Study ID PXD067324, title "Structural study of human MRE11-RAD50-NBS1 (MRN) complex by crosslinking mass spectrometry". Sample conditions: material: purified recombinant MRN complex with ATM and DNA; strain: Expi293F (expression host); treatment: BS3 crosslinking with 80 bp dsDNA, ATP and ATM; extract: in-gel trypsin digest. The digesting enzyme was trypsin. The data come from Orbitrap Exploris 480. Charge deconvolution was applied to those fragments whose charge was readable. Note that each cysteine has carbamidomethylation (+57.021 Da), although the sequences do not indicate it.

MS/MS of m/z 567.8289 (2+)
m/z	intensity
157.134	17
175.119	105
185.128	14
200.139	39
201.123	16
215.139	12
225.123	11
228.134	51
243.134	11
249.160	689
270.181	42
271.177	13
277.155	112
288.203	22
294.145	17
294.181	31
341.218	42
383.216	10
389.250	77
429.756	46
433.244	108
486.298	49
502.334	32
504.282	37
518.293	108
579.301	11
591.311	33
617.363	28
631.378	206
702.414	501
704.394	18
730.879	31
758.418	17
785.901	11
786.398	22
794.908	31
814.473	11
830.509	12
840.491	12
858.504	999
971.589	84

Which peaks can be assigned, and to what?
175.12 (y1) | 288.20 (y2) | 389.25 (y3) | 518.29 (y4) | 631.38 (y5) | 702.41 (y6) | 858.50 (y7) | 429.76 (y7²⁺) | 971.59 (y8) | 486.30 (y8²⁺) | 277.16 (b2) | 433.24 (b3) | 504.28 (b4) | 617.36 (b5) | 271.18 (y2-NH3) | 840.49 (y7-H2O) | 249.16 (a2) | 157.13 (int(AL-CO)) | 185.13 (int(AL)) | 200.14 (int(K(+27.99)A-CO)) | 215.14 (int(TL)) | 225.12 (int(LE-H2O)) | 228.13 (int(K(+27.99)A)) | 243.13 (int(LE)) | 270.18 (int(IK(+27.99))) | 341.22 (int(IK(+27.99)A))

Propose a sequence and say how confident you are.
#1 YIK(+27.99)ALETLR (0.90)